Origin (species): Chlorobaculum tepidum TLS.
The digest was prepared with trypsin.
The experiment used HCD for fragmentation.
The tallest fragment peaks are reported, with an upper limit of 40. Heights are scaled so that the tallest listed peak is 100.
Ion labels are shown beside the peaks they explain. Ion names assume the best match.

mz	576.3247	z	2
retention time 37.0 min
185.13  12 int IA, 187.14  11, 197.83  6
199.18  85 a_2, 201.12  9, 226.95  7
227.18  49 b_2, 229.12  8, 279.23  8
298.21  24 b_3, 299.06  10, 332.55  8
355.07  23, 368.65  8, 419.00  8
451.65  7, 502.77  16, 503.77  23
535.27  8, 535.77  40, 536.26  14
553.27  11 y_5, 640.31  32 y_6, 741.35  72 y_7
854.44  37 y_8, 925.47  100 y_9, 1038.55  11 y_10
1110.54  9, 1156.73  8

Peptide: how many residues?
The peptide is 11 residues long.

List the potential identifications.
LIALTSGYSAR
Confidence: 99%